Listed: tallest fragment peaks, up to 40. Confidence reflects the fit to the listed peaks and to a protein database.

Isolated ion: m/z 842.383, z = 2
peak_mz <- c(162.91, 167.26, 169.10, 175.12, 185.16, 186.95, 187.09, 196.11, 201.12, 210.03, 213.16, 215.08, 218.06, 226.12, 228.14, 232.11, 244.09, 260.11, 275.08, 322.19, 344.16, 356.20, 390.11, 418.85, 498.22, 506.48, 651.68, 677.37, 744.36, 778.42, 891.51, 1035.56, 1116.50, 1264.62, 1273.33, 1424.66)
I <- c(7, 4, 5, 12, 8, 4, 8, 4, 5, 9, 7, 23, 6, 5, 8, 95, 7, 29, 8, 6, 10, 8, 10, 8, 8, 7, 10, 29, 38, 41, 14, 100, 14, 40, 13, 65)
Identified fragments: 175.12 -> y1+, 322.19 -> y2+, 677.37 -> y6+, 778.42 -> y7+, 891.51 -> y8+, 1035.56 -> y10+, 1264.62 -> y13+, 1424.66 -> y14+, 260.11 -> b2+, 232.11 -> a2+, 201.12 -> int(SL), 218.06 -> int(C(cam)G), 228.14 -> int(NI), 275.08 -> int(C(cam)GG), 344.16 -> int(TGAN), 390.11 -> int(C(cam)GGD)
Candidate: C(cam)VC(cam)GGDGSLTGANIFR
Probability correct: 0.99
Modified residues: carbamidomethylation on C1 and carbamidomethylation on C3
Molecular formula: C68H110N22O24S2
Theoretical neutral mass: 1682.7505 Da
Intensity explained: 71%
Observed mass: 1682.751 Da
Peptide ends: one end was not made by the enzyme

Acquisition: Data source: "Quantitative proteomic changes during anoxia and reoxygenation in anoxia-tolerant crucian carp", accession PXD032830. Sample conditions: organism: Carassius carassius. The proteins were cleaved with trypsin. Acquisition was done on Q Exactive.